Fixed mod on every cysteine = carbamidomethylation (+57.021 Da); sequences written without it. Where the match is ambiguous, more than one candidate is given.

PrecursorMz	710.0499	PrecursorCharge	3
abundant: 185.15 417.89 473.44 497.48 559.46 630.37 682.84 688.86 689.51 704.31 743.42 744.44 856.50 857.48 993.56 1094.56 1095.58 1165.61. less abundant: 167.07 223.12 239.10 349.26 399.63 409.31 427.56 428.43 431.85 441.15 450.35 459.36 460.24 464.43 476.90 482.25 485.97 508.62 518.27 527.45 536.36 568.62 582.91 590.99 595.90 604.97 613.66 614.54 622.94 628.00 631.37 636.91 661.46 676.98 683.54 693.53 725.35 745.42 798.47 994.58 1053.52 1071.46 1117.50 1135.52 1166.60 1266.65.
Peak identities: y1 at 185.15, y5 at 630.37, y6 at 743.42, y7 at 856.50, y8 at 993.56, y8^2 at 497.48, y9 at 1094.56, y10 at 1165.61, y11 at 1266.65, b6 at 725.35, b7^2 at 431.85, b8^2 at 482.25, b10 at 1135.52, b11^2 at 636.91, y1-H2O at 167.07, b10-H2O at 1117.50, b10-H2O^2 at 559.46, b11-H2O^2 at 628.00, a3 at 349.26, b12^2 or y12-H2O^2 at 693.53, precursor-H2O^3 at 704.31, y5 iso1 at 631.37, y6 iso1 at 744.44, y7 iso1 at 857.48, y8 iso1 at 994.58, y9 iso1 at 1095.58, y10 iso1 at 1166.60
Putative peptide: R[+10.0083]PIM[+15.9949]SNHTATHILNFALR[+10.0083] - 0.99
Modified residues: a heavy SILAC label on R1, oxidation on M4 and a heavy SILAC label on R18 | Chemical formula: C80[13C]12H150N22[15N]8O25S | Precursor error: +0.2 ppm | Species: Homo sapiens | Observed mass: 2127.128 Da | Residues the ladder does not order: R1-N6, N14-L17

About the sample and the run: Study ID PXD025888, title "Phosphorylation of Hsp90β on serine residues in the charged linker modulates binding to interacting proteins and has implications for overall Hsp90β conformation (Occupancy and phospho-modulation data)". Source species: Homo sapiens. The mass spectrometer was Orbitrap Fusion. Fragment masses are of low resolution, good to about 0.5 m/z.